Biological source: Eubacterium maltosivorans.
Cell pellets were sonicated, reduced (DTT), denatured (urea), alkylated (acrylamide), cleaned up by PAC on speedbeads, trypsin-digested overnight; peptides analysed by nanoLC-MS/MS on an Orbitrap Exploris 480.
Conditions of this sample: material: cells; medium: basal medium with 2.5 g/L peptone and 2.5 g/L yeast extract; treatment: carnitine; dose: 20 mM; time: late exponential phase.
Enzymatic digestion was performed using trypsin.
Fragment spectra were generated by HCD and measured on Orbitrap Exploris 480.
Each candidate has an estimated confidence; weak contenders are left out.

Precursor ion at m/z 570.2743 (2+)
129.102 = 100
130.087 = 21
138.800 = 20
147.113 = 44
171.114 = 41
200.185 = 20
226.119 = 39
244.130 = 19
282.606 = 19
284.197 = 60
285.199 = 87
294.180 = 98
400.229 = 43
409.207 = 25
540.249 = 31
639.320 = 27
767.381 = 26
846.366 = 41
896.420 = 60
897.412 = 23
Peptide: DKEQVMDFK
ID confidence: 99%
Modifications: none; Molecular formula: C49H78N12O17S; Theoretical neutral mass: 1138.5329 Da; Precursor error: +1.0 ppm; Matched intensity: 63%; Bonds covered: 7 of 8; From protein: DegV family protein (CPZ25_000415, A0A4P9C3F9); Protein positions: 235-243; Species: Eubacterium maltosivorans; Observed mass: 1138.534 Da; Stretches of unproven order: D1-K2
Peaks accounted for: 147.113 (y(1)), 294.180 (y(2)), 409.207 (y(3)), 540.249 (y(4)), 639.320 (y(5)), 767.381 (y(6)), 896.420 (y(7)), 244.130 (b(2)), 846.366 (b(7)), 129.102 (y(1)-H2O), 130.087 (y(1)-NH3), 226.119 (b(2)-H2O)